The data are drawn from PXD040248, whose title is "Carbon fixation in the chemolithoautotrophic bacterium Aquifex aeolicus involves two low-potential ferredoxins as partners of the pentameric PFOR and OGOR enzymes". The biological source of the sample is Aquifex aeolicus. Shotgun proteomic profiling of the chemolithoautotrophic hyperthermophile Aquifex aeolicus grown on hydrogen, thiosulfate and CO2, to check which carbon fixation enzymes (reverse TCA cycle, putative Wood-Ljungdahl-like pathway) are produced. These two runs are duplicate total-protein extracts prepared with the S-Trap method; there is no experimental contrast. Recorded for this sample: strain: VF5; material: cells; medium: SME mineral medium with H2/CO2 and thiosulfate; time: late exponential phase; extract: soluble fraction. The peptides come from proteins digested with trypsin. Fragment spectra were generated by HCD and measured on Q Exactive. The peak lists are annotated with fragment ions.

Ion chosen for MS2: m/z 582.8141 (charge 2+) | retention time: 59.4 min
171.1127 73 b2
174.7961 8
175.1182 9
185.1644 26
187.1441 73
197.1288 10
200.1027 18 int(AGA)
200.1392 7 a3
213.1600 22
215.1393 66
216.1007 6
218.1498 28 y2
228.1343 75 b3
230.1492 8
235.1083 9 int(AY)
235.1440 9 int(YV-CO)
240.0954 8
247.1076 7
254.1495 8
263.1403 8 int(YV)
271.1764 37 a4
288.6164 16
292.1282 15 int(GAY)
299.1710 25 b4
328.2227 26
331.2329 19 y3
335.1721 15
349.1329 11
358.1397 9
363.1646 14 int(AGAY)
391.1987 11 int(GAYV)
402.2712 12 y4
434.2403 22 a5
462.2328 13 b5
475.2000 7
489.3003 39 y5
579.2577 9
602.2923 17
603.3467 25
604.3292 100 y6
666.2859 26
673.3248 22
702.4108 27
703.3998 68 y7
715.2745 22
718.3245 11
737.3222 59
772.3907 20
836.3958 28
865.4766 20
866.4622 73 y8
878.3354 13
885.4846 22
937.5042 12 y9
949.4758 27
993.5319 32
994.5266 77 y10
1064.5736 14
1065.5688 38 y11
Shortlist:
1. VAGAYVN(deam)SALAK 99%
Elemental formula: C52H85N13O17
Calculated monoisotopic mass: 1163.6186 Da
Error: -4.3 ppm
Bond coverage: 10 of 11
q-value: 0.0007
Species: Aquifex aeolicus
Measured neutral mass: 1163.614 Da
Residues whose order the peaks leave open: A11-K12